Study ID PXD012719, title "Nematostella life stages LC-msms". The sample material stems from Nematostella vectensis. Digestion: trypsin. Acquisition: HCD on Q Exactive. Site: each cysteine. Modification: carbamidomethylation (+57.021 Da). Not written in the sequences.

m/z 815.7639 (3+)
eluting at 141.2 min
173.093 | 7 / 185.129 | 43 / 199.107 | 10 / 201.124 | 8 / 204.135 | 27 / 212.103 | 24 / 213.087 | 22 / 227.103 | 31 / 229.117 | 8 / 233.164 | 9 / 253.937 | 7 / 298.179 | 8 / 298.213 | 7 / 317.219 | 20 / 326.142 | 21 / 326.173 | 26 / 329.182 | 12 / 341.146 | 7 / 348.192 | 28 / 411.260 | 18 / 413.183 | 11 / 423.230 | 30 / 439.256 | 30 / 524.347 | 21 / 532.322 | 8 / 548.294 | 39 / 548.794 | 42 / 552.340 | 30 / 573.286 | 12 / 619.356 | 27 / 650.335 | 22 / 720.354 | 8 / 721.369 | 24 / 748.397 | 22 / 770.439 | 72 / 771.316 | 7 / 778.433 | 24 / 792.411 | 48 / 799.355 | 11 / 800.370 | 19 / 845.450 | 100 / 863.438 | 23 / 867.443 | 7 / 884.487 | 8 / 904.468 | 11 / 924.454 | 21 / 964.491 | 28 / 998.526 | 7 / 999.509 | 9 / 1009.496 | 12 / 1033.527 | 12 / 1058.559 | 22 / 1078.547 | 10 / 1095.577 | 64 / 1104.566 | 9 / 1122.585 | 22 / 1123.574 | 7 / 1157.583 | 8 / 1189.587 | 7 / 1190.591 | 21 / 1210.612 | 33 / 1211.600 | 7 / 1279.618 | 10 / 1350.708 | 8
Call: LPDILPEWSAIDPNNPENLLGK (confident)
Chemical formula: C111H173N27O35
Precursor mass error: +4.5 ppm
Explained intensity: 42%
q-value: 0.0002
Species: Nematostella vectensis
Measured neutral mass: 2444.270 Da
Stretches of unproven order: L1-D3, P6-E7, W8-A10, P16-L19, G21-K22
Fragment assignments:
173.093 | 7 ? / 185.129 | 43 ? / 199.107 | 10 ? / 201.124 | 8 ? / 204.135 | 27 y2 / 212.103 | 24 ? / 213.087 | 22 ? / 227.103 | 31 ? / 229.117 | 8 ? / 233.164 | 9 ? / 253.937 | 7 ? / 298.179 | 8 a3 / 298.213 | 7 ? / 317.219 | 20 y3 / 326.142 | 21 ? / 326.173 | 26 b3 / 329.182 | 12 ? / 341.146 | 7 int. NPE / 348.192 | 28 ? / 411.260 | 18 a4 / 413.183 | 11 int. PEW / 423.230 | 30 ? / 439.256 | 30 b4 / 524.347 | 21 a5 / 532.322 | 8 ? / 548.294 | 39 y10++ / 548.794 | 42 y10++ isotope / 552.340 | 30 b5 / 573.286 | 12 ? / 619.356 | 27 ? / 650.335 | 22 ? / 720.354 | 8 ? / 721.369 | 24 ? / 748.397 | 22 ? / 770.439 | 72 y7 / 771.316 | 7 ? / 778.433 | 24 b7 / 792.411 | 48 ? / 799.355 | 11 ? / 800.370 | 19 ? / 845.450 | 100 ? / 863.438 | 23 ? / 867.443 | 7 ? / 884.487 | 8 y8 / 904.468 | 11 ? / 924.454 | 21 ? / 964.491 | 28 ? / 998.526 | 7 y9 / 999.509 | 9 ? / 1009.496 | 12 ? / 1033.527 | 12 b9-H2O / 1058.559 | 22 ? / 1078.547 | 10 y10-NH3 / 1095.577 | 64 y10 / 1104.566 | 9 b10-H2O / 1122.585 | 22 b10 / 1123.574 | 7 ? / 1157.583 | 8 y21-H2O++ / 1189.587 | 7 ? / 1190.591 | 21 ? / 1210.612 | 33 y11 / 1211.600 | 7 ? / 1279.618 | 10 ? / 1350.708 | 8 b12
Probably co-isolated: LAIFSDKFQTGLDLEFNKMNVPESFLPR (4+, m/z 814.92): 185.129 -> b2; 298.213 -> b3; 532.322 -> y4; 619.356 -> y5; 748.397 -> y6; 845.450 -> y7; 1058.559 -> y9